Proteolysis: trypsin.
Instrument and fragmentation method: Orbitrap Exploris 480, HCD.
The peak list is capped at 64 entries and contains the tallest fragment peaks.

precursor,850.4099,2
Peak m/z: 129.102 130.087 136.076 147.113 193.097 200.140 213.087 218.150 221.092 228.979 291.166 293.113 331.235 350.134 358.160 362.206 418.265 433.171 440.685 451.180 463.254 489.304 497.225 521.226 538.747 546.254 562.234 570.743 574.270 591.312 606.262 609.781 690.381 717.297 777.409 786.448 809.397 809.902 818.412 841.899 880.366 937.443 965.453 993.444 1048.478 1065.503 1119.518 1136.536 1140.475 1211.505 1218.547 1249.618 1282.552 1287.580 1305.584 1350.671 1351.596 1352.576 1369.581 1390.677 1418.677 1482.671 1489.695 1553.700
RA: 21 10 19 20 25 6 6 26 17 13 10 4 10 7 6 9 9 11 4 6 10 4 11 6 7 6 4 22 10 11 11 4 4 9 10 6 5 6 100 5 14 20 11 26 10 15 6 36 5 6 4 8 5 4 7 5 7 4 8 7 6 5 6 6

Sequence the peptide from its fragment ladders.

Precursor: m/z 850.4099; charge: 2+; neutral mass: 1698.805 Da.

y series, read from the C-terminus, starting from water plus a proton (19.018):
y1 147.113: +128.095 = K
y2 218.150: +71.037 = A
y3 331.235: +113.085 = L/I
y4 418.265: +87.030 = S
y5 489.304: +71.039 = A
Delta (MH+ - last y): 1210.51 = a gap that this step does not resolve

The b ladder begins at 1.007 (a proton) and is read from the N-terminus:
b 717.297: +716.290 = a gap that this step does not resolve
b 880.366: +163.069 = Y
b 993.444: +113.078 = L/I
b 1140.475: +147.031 = M(+15.99)
b 1211.505: +71.030 = A
b 1282.552: +71.047 = A
b 1369.581: +87.029 = S
b 1482.671: +113.090 = L/I
b 1553.700: +71.029 = A
Taking water and the last b ion from MH+ leaves 128.10 = K

These steps get as far as <716.290>YLM[Oxidation]AASLAK, leaving the gaps open. Mass does not tell L from I, so L stands for either.

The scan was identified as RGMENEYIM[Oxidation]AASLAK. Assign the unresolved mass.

- RGMENE: calculated 716.291, observed 716.290
The whole peptide comes to 1698.807 Da, against 1698.805 measured.

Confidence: 0.99
Ions assigned: 129.102: y1-H2O | 130.087: y1-NH3 | 136.076: imm(Y) | 147.113: y1 | 200.140: y2-H2O | 218.150: y2 | 331.235: y3 | 418.265: y4 | 440.685: b7²⁺ | 489.304: y5 | 497.225: b8²⁺ | 562.234: b9-NH3²⁺ | 570.743: b9²⁺ | 606.262: b10²⁺ | 717.297: b6 | 818.412: parent-CH4SO²⁺ | 841.899: parent-NH3²⁺ | 880.366: b7 | 965.453: a8 | 993.444: b8 | 1140.475: b9 | 1211.505: b10 | 1218.547: b11-CH4SO | 1282.552: b11 | 1305.584: b12-CH4SO | 1369.581: b12 | 1418.677: b13-CH4SO | 1482.671: b13 | 1553.700: b14